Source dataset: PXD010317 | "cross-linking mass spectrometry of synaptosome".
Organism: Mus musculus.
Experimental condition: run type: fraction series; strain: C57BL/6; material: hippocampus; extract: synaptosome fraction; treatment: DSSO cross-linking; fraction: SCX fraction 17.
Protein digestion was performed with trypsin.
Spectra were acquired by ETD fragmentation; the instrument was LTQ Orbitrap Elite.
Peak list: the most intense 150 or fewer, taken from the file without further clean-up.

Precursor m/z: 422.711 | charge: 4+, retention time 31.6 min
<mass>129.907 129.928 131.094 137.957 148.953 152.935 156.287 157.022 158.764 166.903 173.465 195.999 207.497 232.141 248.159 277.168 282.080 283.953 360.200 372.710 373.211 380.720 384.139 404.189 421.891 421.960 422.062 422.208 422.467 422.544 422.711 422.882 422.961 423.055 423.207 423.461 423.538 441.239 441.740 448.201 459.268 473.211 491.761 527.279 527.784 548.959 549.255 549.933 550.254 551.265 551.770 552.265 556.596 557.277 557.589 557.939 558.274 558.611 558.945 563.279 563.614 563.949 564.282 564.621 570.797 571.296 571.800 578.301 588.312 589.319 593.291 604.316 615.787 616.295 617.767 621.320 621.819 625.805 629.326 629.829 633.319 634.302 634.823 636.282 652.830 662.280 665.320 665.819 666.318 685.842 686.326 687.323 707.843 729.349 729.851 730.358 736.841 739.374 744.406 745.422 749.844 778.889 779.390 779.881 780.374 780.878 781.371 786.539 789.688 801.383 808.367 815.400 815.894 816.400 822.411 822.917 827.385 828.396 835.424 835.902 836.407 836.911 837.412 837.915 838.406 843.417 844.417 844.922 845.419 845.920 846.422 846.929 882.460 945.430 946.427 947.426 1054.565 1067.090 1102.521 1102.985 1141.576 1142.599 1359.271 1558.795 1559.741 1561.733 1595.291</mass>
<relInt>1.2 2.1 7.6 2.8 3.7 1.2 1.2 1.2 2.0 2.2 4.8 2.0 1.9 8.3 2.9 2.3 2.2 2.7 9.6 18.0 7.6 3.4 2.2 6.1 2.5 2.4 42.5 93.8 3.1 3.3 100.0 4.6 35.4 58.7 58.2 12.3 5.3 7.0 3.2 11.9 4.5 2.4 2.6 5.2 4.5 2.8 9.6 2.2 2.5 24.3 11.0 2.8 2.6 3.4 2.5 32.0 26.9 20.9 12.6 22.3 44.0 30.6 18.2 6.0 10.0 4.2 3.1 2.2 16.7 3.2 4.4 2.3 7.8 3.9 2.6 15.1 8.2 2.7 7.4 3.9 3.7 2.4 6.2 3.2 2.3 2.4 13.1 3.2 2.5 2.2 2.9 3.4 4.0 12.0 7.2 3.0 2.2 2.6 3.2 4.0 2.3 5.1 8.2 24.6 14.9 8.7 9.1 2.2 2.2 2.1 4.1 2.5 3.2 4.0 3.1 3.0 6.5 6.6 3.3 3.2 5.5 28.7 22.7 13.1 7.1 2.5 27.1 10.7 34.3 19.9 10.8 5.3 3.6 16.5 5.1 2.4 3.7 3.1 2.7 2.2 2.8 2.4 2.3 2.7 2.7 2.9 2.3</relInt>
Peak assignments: 248.16 (y2 +TK), 131.09 (z1 +K), 232.14 (z2 +T), 360.20 (z3 +Q), 459.27 (z4 +V), 588.31 (z5 +E), 744.41 (z6 +R), 372.71 (z6²⁺), 441.24 (z7²⁺ +H), 491.76 (z8²⁺ +T), 527.28 (z9²⁺ +A), 570.80 (z10²⁺ +S), 621.32 (z11²⁺ +T), 685.84 (z12²⁺ +E), 778.89 (z14²⁺ +SV), 448.20 (c4), 636.28 (c6 +TS), 808.37 (c8 +AT), 945.43 (c9 +H), 473.21 (c9²⁺), 615.79 (c11²⁺ +RE), 665.32 (c12²⁺ +V), 729.35 (c13²⁺ +Q), 779.88 (c14²⁺ +T), 589.32 (z5+H), 745.42 (z6+H), 1054.57 (z9+H), 422.71 (prec⁴⁺), 563.28 (prec³⁺), 844.42 (prec²⁺), 373.21 (z6²⁺ isotope), 422.96 (prec⁴⁺ isotope), 441.74 (z7²⁺ isotope), 527.78 (z9²⁺ isotope), 563.61 (prec³⁺ isotope), 563.95 (prec³⁺ 2nd isotope), 564.28 (prec³⁺ 3rd isotope), 571.30 (z10²⁺ isotope), 571.80 (z10²⁺ 2nd isotope), 621.82 (z11²⁺ isotope), 665.82 (c12²⁺ isotope), 666.32 (c12²⁺ 2nd isotope), 729.85 (c13²⁺ isotope), 730.36 (c13²⁺ 2nd isotope), 779.39 (z14²⁺ isotope), 844.92 (prec²⁺ isotope), 946.43 (c9 isotope), 947.43 (c9 2nd isotope)
Best match: DSVETSATHREVQTK - 99%
Modifications: none | Calculated mass: 1686.8173 Da | Share of listed intensity explained: 41% | Protein: Dystonin (Dst, Q91ZU6) | Location: 3934-3948 | Protein's organism: Mus musculus | Observed mass: 1686.815 Da